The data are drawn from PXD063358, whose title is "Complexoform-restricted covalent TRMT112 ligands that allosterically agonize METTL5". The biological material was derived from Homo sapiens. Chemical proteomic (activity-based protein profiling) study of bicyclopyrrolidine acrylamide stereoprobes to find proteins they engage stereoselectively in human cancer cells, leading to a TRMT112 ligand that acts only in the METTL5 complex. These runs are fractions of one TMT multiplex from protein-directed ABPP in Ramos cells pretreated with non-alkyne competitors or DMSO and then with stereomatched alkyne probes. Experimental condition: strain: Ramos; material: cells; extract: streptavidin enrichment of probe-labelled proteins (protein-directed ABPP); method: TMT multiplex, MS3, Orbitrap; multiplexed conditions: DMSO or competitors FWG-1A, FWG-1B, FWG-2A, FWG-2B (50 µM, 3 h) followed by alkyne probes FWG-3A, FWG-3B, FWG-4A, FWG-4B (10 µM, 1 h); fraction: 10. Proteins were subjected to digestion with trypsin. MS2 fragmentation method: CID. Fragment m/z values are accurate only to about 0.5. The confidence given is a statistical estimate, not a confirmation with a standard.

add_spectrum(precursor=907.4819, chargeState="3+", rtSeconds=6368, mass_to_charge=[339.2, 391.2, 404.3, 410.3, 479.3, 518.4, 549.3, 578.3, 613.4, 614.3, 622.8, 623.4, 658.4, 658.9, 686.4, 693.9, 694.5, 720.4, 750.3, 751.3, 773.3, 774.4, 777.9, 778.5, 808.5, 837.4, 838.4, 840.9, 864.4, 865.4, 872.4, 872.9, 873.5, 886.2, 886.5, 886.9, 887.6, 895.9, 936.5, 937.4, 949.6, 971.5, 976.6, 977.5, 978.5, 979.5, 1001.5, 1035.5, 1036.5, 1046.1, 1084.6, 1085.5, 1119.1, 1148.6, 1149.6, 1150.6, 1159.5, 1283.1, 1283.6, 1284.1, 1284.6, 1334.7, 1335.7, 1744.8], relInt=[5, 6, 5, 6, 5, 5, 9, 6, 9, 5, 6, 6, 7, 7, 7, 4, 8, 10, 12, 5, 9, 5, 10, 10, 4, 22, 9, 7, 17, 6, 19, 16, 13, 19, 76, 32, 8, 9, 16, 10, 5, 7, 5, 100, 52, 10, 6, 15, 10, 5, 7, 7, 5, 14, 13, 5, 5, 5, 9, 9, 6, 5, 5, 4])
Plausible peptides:
1. (tmtpro)-VNSDSGIPGLAASVLVVSHGAYM(ox)R (very strong, 99%)
Elemental formula: C112[13C]7H195N31[15N]2O37S
Calculated monoisotopic mass: 2719.4288 Da
Bonds covered: 12 of 23
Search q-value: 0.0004
Source protein: Fructose-2,6-bisphosphatase TIGAR (TIGAR, Q9NQ88)
Protein positions: 180-203
Measured neutral mass: 2719.424 Da
Order taken from the database: N2-D4, S5-G6, P8-A12, S13-V14, G20-A21, Y22-R24
What each peak is: b1 = 404.3, y5 = 613.4, y5 iso1 = 614.3, b12^2 = 693.9, b4 = 720.4, y6 = 750.3, y6 iso1 = 751.3, y23^3 = 773.3, b14-H2O^2 = 777.9, y7 = 837.4, y7 iso1 = 838.4, b6 = 864.4, b6 iso1 = 865.4, y17^2 = 872.4, y8 = 936.5, y8 iso1 = 937.4, a7 = 949.6, b7 = 977.5, b7 iso1 = 978.5, y9 = 1035.5, y9 iso1 = 1036.5, b21^2 = 1119.1, y10 = 1148.6, y12 = 1334.7, y12 iso1 = 1335.7